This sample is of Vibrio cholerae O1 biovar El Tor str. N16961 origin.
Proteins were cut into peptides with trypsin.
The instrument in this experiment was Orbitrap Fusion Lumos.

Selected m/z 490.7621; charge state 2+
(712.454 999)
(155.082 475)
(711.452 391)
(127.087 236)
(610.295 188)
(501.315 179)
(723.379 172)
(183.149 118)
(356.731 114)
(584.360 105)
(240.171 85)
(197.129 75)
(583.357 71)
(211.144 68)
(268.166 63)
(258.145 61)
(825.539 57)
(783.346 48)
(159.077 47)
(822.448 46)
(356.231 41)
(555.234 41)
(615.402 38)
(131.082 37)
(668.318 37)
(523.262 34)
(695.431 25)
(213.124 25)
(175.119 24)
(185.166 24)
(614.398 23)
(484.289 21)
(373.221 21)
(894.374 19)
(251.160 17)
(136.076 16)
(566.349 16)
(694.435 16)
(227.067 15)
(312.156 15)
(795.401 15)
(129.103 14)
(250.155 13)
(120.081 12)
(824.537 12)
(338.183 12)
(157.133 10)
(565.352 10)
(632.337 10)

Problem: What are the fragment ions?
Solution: [(175.119, "y1 +R"), (338.183, "y2 +Y"), (523.262, "y4 +AN"), (610.295, "y5 +S"), (723.379, "y6 +L"), (822.448, "y7 +V"), (159.077, "b2 +SA"), (258.145, "b3 +V"), (131.082, "a2"), (136.076, "immonium Y")]

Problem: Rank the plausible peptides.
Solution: SAVLSANYR (very strong)
Likely also present: GPIPLPTRK (2+), giving b2 155.082, b3 268.166, y4 501.315, y5 614.398, y6 711.452, y7 824.537